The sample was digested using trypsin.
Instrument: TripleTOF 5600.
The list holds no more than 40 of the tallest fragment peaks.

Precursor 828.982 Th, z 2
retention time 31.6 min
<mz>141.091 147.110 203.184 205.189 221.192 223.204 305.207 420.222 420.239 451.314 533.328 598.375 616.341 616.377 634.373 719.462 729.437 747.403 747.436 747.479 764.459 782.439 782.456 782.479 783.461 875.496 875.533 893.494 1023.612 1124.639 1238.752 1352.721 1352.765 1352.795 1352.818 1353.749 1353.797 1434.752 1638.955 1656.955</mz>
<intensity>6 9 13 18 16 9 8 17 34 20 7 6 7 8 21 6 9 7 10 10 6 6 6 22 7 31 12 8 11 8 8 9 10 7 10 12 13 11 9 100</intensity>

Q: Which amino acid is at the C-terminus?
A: Lysine, written K.

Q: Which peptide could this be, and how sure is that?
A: [iTRAQ8plex]-DLTIQPSFK[iTRAQ8plex]
Est. probability: 0.99

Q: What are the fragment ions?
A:
- 420.239: b1
- 451.314: y1
- 533.328: b2
- 598.375: y2
- 634.373: b3
- 729.437: b4-H2O
- 764.459: y4-H2O
- 782.479: y4
- 893.494: y5-NH3
- 1023.612: y6

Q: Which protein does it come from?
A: Titin (TTN, A0ABI8A553), residues 26450 to 26458.

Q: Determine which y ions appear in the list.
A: y1, y2, y4 and y6.

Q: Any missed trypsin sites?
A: Count: 0.

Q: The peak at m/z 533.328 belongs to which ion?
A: Peak at m/z 533.328, assigned b2: the first 2 residues (DL), charge 1+.